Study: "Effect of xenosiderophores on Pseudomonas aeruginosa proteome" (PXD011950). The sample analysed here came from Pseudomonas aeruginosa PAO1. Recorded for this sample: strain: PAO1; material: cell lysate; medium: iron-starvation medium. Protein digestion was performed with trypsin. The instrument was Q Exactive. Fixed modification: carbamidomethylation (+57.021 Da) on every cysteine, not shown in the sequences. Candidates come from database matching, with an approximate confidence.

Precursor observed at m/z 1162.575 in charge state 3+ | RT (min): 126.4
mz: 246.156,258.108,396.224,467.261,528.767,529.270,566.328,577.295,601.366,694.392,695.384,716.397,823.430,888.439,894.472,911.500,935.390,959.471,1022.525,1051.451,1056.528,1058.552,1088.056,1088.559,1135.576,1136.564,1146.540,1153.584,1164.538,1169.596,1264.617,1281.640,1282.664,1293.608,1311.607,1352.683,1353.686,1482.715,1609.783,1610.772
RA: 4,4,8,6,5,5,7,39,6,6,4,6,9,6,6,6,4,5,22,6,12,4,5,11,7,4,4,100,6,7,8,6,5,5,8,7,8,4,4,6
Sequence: LEDGSLDSYALFPGLQAVQEAQPPAGDDELLAR (prob. 90%)
Modifications: none
Monoisotopic mass: 3484.6998 Da
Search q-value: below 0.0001
Protein: PvdL (pvdL, Q9I157)
Position in protein: 557-589
Protein's organism: Pseudomonas aeruginosa
Stretches of unproven order: L1-A10, P13-V18, Q19-E20, G26-D27, E29-L31, A32-R33
Labelled peaks: 1153.584 y11; 577.295 y11^2; 1056.528 y10; 1088.559 y21^2+i; 396.224 PGLQ internal; 1311.607 b12; 1264.617 y12-NH3; 1353.686 y13+i; 1352.683 y13; 1135.576 y11-H2O; 566.328 PGLQAV internal; 1164.538 b11; 467.261 PGLQA internal; 1281.640 y12; 601.366 y5; 888.439 y8; 1051.451 b10; 716.397 y6; 529.270 y10^2+i; 1293.608 b12-H2O; 528.767 y10^2; 959.471 y9; 1088.056 y21^2; 1136.564 y11-NH3; 1609.783 y15; 246.156 y2; 1146.540 b11-H2O; 258.108 QE internal